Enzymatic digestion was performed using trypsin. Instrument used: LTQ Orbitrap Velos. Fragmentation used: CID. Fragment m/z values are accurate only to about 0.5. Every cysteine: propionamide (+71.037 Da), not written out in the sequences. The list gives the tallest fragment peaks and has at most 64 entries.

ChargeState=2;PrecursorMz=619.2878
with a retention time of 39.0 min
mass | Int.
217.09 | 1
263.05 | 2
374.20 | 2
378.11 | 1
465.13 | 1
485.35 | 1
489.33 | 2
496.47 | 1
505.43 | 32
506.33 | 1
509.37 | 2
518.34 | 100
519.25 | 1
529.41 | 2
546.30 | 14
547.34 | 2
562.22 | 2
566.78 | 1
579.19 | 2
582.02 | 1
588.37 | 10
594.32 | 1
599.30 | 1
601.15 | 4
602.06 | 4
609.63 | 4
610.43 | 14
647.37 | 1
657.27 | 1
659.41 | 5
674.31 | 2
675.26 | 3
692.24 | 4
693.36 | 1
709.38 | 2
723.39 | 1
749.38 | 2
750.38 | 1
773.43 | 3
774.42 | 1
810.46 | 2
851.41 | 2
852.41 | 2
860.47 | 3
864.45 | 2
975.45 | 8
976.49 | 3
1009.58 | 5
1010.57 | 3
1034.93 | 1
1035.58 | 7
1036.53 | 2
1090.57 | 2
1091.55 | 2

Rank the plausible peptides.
{"FDDSNLGDLNK": "very strong, 99%"}

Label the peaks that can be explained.
m/z 489.33: y_4
m/z 546.30: y_5
m/z 547.34: y_5 isotope
m/z 562.22: b_5-NH3
m/z 610.43: precursor-H2O^2+
m/z 659.41: y_6
m/z 675.26: b_6-NH3
m/z 692.24: b_6
m/z 693.36: b_6 isotope
m/z 773.43: y_7
m/z 774.42: y_7 isotope
m/z 860.47: y_8
m/z 975.45: y_9
m/z 976.49: y_9 isotope

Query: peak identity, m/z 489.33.
It is y_4 at m/z 489.33: the last 4 residues (DLNK), charge 1+.

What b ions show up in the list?
b6.

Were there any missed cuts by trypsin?
No.